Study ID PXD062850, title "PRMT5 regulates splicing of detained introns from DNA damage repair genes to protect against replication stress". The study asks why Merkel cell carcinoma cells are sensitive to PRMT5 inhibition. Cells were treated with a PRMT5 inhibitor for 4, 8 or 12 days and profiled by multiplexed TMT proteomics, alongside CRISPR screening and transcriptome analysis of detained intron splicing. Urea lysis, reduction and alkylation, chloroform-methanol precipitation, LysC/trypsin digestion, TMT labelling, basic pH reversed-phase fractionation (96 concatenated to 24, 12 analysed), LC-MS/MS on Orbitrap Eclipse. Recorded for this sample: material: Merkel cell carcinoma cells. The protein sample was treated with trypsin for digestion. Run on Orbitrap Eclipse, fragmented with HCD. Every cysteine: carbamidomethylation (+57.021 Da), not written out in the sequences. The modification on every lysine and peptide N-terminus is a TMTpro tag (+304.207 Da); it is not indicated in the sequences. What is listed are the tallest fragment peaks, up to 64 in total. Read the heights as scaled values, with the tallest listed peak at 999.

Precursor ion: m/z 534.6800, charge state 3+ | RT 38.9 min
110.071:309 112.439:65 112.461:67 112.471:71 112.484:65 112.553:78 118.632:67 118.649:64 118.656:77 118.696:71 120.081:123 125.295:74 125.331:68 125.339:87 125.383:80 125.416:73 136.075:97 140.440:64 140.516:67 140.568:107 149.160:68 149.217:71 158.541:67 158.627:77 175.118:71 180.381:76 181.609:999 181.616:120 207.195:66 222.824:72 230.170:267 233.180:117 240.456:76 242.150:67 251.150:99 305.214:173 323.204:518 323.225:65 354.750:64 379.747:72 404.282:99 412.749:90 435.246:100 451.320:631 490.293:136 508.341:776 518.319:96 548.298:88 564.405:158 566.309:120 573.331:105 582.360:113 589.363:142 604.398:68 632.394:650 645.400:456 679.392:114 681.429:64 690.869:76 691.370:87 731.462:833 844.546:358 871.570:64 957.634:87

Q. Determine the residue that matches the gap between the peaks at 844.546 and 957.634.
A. A residue mass of 113.084, that of leucine or isoleucine (L/I), matches the observed gap of 113.088.

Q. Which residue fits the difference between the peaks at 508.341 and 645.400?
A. Difference 137.059, in line with histidine (H) (residue mass 137.059).

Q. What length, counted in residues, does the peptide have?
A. The peptide is 9 residues long.

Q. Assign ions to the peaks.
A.
b4: 731.462
y2: 508.341
b3: 632.394
y1: 451.320
y3(2+): 323.204
y3: 645.400
b5: 844.546
imm H: 110.071
intact tag: 305.214
b1: 404.282
int. LH: 251.150
b6: 957.634
y4(2+): 379.747
a3: 604.398
y5: 871.570

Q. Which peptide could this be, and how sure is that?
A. VEVVLLHGK (99%)

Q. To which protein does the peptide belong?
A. Protein ABHD14A (ABHD14A, Q9BUJ0), residues 95 to 103.